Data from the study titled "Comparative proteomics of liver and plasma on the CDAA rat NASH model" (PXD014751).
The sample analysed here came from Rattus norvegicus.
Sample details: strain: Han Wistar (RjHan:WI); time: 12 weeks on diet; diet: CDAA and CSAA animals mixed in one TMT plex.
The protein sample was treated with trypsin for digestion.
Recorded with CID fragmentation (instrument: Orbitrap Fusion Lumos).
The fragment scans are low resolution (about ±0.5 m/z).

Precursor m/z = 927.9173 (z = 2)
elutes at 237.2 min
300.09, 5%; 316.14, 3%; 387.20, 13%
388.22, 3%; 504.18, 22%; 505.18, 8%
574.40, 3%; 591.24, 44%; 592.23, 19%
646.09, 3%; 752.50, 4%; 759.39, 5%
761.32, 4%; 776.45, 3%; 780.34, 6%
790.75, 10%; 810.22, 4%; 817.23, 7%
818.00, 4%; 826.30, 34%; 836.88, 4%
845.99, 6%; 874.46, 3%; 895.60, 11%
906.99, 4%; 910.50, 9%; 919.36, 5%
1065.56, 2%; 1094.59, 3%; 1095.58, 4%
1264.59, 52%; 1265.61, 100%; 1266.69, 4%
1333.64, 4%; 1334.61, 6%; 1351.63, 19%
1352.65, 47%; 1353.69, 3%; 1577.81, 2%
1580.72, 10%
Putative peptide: [TMT6plex]-WDNNYGDGISPMAW - 85%
Theoretical neutral mass: 1853.8246 Da
Mass error: -2.4 ppm
Explained intensity: 37%
Protein: Protein-glutamine gamma-glutamyltransferase 2 (Tgm2, Q9WVJ6)
Position in protein: 241-254
Protein's organism: Rattus norvegicus
Observed mass: 1853.820 Da
Peptide ends: one end was not made by the enzyme
Stretches of unproven order: W1-N4, Y5-D7, G8-I9, P11-W14
Peak annotations: 1264.59 [b9]; 591.24 [y5]; 504.18 [y4]; 592.23 [y5 iso1]; 1351.63 [b10]; 505.18 [y4 iso1]; 1334.61 [b10-17]; 759.39 [b4]; 1333.64 [b10-18]; 761.32 [y7]; 1094.59 [b7]